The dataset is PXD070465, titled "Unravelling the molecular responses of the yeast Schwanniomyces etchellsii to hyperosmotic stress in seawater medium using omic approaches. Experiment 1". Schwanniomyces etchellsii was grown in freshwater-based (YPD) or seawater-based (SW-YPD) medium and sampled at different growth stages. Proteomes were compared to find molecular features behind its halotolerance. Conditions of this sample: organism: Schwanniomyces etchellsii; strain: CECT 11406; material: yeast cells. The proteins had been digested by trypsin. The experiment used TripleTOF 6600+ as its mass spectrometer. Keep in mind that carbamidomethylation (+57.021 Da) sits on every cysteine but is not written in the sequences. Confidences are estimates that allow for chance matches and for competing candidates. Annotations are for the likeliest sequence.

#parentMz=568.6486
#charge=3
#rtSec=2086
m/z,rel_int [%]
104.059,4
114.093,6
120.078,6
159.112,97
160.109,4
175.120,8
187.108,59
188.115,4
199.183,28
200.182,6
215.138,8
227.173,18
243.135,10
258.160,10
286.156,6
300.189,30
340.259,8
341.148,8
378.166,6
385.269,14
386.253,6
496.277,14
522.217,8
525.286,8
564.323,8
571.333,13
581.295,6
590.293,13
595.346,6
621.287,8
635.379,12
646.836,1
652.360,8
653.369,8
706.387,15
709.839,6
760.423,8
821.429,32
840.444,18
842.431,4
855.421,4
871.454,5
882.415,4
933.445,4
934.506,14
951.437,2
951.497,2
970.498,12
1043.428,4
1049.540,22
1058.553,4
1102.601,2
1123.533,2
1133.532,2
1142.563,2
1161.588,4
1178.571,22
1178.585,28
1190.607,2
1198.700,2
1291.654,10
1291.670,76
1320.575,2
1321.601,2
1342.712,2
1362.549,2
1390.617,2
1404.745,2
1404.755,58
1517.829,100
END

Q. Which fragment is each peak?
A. y1 = 175.120 | y4 = 564.323 | y6 = 706.387 | y7 = 821.429 | y8 = 934.506 | y9 = 1049.540 | y10 = 1178.585 | y11 = 1291.670 | y12 = 1404.745 | y13 = 1517.829 | b2 = 187.108 | b3 = 300.189 | a2 = 159.112 | internal-LE-CO = 215.138 | internal-LL = 227.173 | internal-LE = 243.135 | internal-LLL = 340.259 | immonium F = 120.078

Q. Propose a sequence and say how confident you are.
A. SVLLLEDIDAAFNKR - 0.99

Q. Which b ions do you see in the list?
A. b2 and b3.